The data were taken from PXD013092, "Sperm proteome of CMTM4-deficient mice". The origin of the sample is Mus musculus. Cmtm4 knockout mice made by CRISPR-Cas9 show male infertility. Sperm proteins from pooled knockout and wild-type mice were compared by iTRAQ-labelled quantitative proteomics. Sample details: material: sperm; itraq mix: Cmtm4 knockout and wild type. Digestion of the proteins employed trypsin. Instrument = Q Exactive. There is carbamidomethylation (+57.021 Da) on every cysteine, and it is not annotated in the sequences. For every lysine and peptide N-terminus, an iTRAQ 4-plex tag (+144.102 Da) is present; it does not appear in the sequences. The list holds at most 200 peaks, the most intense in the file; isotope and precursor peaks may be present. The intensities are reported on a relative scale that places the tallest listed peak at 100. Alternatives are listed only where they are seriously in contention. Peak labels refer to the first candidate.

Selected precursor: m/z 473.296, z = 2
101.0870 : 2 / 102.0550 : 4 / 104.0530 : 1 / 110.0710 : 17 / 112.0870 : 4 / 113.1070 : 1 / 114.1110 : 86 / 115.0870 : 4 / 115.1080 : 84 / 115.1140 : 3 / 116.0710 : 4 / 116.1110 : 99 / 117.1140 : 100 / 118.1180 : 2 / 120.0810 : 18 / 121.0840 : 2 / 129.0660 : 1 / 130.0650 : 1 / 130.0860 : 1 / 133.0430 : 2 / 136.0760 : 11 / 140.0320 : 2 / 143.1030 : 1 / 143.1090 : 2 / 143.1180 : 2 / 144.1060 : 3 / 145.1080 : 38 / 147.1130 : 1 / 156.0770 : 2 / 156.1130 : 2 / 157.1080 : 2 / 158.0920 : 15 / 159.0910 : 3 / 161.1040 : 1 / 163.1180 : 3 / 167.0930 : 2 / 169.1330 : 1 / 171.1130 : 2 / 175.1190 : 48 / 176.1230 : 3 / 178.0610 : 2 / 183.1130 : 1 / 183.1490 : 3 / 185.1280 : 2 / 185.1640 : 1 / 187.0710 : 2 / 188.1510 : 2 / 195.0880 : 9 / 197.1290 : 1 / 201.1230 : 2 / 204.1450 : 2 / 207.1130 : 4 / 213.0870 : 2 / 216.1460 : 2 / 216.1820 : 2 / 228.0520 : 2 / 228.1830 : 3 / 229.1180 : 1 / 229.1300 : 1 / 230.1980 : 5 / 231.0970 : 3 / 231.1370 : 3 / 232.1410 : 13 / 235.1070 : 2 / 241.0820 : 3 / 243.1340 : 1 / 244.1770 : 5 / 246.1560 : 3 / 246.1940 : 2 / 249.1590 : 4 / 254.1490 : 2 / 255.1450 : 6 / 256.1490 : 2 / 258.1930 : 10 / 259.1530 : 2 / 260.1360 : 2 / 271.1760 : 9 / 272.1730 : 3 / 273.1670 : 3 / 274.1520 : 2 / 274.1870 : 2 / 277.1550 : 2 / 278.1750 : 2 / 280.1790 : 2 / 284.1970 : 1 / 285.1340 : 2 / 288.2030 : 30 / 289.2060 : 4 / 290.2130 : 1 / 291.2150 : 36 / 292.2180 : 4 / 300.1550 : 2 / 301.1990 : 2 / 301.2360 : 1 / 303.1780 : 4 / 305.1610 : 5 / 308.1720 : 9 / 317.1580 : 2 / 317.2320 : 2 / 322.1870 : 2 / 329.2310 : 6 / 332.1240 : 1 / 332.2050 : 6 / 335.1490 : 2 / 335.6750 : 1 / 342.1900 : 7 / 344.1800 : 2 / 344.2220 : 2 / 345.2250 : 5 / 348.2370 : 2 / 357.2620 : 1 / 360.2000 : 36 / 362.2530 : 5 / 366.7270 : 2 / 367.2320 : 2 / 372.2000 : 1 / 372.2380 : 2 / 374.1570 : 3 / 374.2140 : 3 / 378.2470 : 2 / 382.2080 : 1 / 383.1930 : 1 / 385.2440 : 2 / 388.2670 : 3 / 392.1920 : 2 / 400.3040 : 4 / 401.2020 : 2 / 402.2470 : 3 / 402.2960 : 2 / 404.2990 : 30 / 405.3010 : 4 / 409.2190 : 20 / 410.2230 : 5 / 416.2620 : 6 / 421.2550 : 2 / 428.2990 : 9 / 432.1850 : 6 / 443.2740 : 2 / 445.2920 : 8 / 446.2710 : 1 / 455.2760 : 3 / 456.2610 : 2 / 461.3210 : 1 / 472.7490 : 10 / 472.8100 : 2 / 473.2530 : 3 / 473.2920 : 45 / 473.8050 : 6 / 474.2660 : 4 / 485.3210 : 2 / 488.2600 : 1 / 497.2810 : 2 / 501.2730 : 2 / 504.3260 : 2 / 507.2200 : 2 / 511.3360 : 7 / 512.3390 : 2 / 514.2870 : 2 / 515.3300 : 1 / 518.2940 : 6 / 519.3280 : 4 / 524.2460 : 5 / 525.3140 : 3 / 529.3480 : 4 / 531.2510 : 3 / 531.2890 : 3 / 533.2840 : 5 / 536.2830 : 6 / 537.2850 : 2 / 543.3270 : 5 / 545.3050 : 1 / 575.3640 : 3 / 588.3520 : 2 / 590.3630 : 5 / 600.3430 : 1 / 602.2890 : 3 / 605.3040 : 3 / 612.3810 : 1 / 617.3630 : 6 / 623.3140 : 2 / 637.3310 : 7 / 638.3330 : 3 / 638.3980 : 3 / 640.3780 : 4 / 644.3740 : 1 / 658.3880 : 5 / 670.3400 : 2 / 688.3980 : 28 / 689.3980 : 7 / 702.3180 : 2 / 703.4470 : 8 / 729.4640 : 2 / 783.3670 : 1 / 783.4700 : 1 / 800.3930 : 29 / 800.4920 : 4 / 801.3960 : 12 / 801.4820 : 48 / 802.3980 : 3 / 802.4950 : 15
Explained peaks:
  175.1190 y1 +R
  288.2030 y2 +L
  518.2940 y4 +TE
  617.3630 y5 +V
  688.3980 y6 +A
  258.1930 b1 +L
  329.2310 b2 +A
  428.2990 b3 +V
  529.3480 b4 +T
  658.3880 b5 +E
  157.1080 y1-H2O
  158.0920 y1-NH3
  271.1760 y2-NH3
  511.3360 b4-H2O
  640.3780 b5-H2O
  230.1980 a1
  301.2360 a2
  400.3040 a3
  344.1800 internal-TEL
  401.2020 internal-AVTE
  102.0550 imm(E)
  112.0870 imm(R-NH3)
  145.1080 cleaved tag
  114.1110 tag reporter
  115.1080 tag reporter
  115.1140 tag reporter
  116.1110 tag reporter
  117.1140 tag reporter
  118.1180 tag reporter isotope
  176.1230 y1 isotope
  289.2060 y2 isotope
  512.3390 b4-H2O isotope
  689.3980 y6 isotope
Peptide call: LAVTELR, 98%
PTMs: only the fixed ones; Formula: C39[13C]3H76N11[15N]O12; Monoisotopic mass: 944.5777 Da; Bonds covered: 6 of 6; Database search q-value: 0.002; Organism: Mus musculus; Stretches of unproven order: none